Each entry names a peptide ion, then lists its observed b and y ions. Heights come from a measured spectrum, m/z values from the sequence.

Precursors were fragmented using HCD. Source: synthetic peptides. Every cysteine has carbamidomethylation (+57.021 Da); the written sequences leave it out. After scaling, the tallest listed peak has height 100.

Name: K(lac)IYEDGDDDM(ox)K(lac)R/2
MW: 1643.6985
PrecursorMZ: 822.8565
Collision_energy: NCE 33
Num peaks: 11
175.1190 42 y1
314.2074 61 b2
477.2708 23 b3
522.2704 20 y3
637.2974 18 y4
867.3513 8 y6
924.3727 45 y7
1039.3997 42 y8
1168.4423 39 y9
1331.5056 100 y10
1444.5897 9 y11

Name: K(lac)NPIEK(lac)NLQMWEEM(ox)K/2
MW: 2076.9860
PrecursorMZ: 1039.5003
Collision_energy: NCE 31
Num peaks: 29
147.1128 45 y1
294.1482 26 y2
315.1663 100 b2
412.2191 25 b3
423.1908 35 y3
525.3031 5 b4
552.2334 45 y4
612.7730 4 y9++
654.3457 42 b5
738.3127 27 y5
777.3524 7 y11++
828.4085 2 b12++
854.4618 20 b6
869.3532 14 y6
882.4208 63 y13++
939.4423 7 y14++
968.5048 3 b7
997.4117 24 y7
1081.5887 6 b8
1110.4958 15 y8
1224.5387 50 y9
1340.6879 4 b10
1424.6549 22 y10
1553.6974 18 y11
1655.8098 6 b12
1666.7815 8 y12
1763.8342 16 y13
1784.8524 10 b13
1877.8772 2 y14

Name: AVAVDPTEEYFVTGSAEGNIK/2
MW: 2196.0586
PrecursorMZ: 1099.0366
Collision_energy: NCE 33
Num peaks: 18
147.1128 29 y1
171.1128 100 b2
242.1499 90 b3
341.2183 15 b4
374.2398 6 y3
431.2613 23 y4
456.2453 17 b5
560.3038 12 y5
775.3945 49 y8
876.4421 77 y9
975.5106 46 y10
1122.5790 38 y11
1285.6423 26 y12
1414.6849 21 y13
1543.7275 12 y14
1644.7751 10 y15
1741.8279 28 y16
1856.8549 19 y17

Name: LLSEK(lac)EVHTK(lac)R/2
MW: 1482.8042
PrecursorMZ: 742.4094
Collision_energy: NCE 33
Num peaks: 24
175.1190 20 y1
227.1754 24 b2
314.2074 7 b3
356.7086 2 y5++
375.2350 11 y2
443.2500 4 b4
476.2827 33 y3
521.2880 20 y7++
585.8093 10 y8++
613.3416 55 y4
629.3253 67 y9++
643.3661 2 b5
685.8674 20 y10++
712.4100 45 y5
772.4087 3 b6
841.4526 59 y6
871.4771 2 b7
1008.5360 5 b8
1041.5687 40 y7
1109.5837 1 b9
1170.6113 22 y8
1257.6433 100 y9
1309.6998 2 b10
1370.7274 6 y10

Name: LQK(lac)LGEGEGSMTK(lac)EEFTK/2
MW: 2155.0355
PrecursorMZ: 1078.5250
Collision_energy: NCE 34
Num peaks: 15
242.1499 35 b2
248.1605 17 y2
395.2289 11 y3
442.2660 100 b3
524.2715 11 y4
653.3141 20 y5
853.4302 16 y6
954.4778 17 y7
1085.5183 8 y8
1172.5504 9 y9
1229.5718 31 y10
1415.6359 34 y12
1544.6785 11 y13
1601.7000 49 y14
1714.7841 22 y15

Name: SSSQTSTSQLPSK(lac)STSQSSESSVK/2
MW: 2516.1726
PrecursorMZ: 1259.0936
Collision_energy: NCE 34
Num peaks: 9
246.1812 12 y2
420.2453 12 y4
491.2096 17 b5
723.3519 32 y7
938.4425 28 y9
1126.5222 29 y11
1326.6383 14 y12
1510.7231 100 y14
1623.8071 14 y15

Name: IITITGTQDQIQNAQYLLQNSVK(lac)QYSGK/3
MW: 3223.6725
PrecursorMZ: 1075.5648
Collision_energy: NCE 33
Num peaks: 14
147.1128 49 y1
204.1343 46 y2
227.1754 78 b2
291.1663 86 y3
328.2231 54 b3
454.2296 66 y4
582.2882 71 y5
782.4043 100 y6
881.4727 51 y7
968.5048 52 y8
1082.5476 98 y9
1210.6062 58 y10
1312.7107 52 b12
1323.6903 80 y11

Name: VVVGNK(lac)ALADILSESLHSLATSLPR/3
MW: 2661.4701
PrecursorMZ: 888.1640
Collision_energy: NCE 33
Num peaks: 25
175.1190 37 y1
199.1441 100 b2
298.2125 52 b3
355.2340 15 b4
469.2769 15 b5
472.2878 12 y4
573.3355 13 y5
644.3726 41 y6
699.3728 44 y13++
755.9149 13 y14++
757.4567 18 y7
812.4568 16 y15++
844.4887 63 y8
869.9703 23 y16++
905.4889 22 y17++
962.0309 39 y18++
981.5476 65 y9
997.5495 45 y19++
1094.6317 24 y10
1181.6637 44 y11
1183.1398 20 y22++
1310.7063 19 y12
1397.7383 52 y13
1510.8224 41 y14
1623.9065 13 y15

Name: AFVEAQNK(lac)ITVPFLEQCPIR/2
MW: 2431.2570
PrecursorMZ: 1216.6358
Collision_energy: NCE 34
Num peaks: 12
175.1190 100 y1
219.1128 68 b2
288.2030 9 y2
318.1812 41 b3
385.2558 38 y3
447.2238 42 b4
518.2609 27 b5
646.3195 12 b6
673.3450 11 y5
760.3624 14 b7
960.4785 31 b8
1073.5626 14 b9

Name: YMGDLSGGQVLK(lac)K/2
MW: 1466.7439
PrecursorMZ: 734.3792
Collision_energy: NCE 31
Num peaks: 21
147.1128 38 y1
295.1111 48 b2
347.2289 51 y2
352.1326 15 b3
401.2451 2 y7++
460.3130 32 y3
467.1595 44 b4
559.3813 19 y4
580.2435 4 b5
652.8476 4 y12++
667.2756 6 b6
687.4399 4 y5
744.4614 16 y6
801.4828 59 y7
888.5149 87 y8
909.3771 2 b9
1001.5990 35 y9
1116.6259 20 y10
1121.5295 3 b11
1173.6473 100 y11
1304.6879 6 y12

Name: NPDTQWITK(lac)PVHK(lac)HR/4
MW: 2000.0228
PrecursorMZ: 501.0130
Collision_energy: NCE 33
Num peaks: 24
175.1190 16 y1
212.1030 7 b2
312.1779 9 y2
325.1801 13 y4++
327.1299 4 b3
374.7143 4 y5++
382.8841 2 y8+++
423.2407 49 y6++
428.1776 9 b4
512.2939 10 y3
523.2987 16 y7++
556.2361 16 b5
573.8226 42 y8++
597.3163 1 y13+++
630.3646 12 y9++
649.3528 23 y4
723.4042 3 y10++
742.3155 15 b6
748.4213 8 y5
787.4335 1 y11++
845.4741 100 y6
855.3995 1 b7
1045.5901 2 y7
1146.6378 3 y8